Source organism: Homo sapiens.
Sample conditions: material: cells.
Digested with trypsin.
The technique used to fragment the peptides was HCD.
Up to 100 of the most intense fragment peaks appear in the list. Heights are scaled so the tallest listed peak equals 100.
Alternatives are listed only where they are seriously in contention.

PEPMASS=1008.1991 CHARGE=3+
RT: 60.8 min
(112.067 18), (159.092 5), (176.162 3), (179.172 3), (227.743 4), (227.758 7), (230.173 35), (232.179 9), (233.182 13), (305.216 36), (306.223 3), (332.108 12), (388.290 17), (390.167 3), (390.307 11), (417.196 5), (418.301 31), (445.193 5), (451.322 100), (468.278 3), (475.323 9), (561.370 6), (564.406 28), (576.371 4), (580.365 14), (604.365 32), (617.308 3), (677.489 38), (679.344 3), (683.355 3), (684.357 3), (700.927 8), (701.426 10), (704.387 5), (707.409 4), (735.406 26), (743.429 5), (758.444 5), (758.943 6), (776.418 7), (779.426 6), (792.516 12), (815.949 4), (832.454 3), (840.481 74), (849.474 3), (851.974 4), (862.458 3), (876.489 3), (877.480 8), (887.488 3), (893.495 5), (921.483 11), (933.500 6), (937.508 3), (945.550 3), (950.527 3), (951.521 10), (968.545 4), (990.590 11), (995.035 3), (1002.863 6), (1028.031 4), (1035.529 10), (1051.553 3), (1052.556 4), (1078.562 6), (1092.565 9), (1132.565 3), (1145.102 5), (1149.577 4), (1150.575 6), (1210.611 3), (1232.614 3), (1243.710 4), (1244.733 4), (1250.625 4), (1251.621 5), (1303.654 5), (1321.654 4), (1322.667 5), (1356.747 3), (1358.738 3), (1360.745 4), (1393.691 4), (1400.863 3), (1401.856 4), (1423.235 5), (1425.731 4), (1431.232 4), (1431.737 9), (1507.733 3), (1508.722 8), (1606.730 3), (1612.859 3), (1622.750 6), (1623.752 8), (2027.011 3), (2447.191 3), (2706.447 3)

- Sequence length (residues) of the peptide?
  Residues: 18.

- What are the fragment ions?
  451.322 [y1], 580.365 [y2], 743.429 [y3], 840.481 [y4], 968.545 [y5], 1400.863 [y6], 700.927 [y6++], 758.444 [y7++], 815.949 [y8++], 937.508 [y11++], 1051.553 [y13++], 418.301 [b1], 475.323 [b2], 604.365 [b3], 735.406 [b4], 921.483 [b5], 1035.529 [b6], 1149.577 [b7], 1250.625 [b8], 1321.654 [b9], 1507.733 [b11], 1622.750 [b12], 1028.031 [b13++], 950.527 [y5-H2O], 951.521 [y5-NH3], 1612.859 [y8-H2O], 1232.614 [b8-H2O], 1303.654 [b9-H2O], 390.307 [a1], 576.371 [a3], 707.409 [a4], 893.495 [a5], 390.167 [int(PYE)], 561.370 [int(K(+304.21)Q)], 159.092 [W immonium], 305.216 [whole tag], 701.426 [y6++ isotope], 758.943 [y7++ isotope], 1251.621 [b8 isotope], 1322.667 [b9 isotope], 1401.856 [y6 isotope], 1623.752 [b12 isotope]

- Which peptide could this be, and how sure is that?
  (+304.21)-LGEMWNNTAADDK(+304.21)QPYEK(+304.21)
Probability: 0.99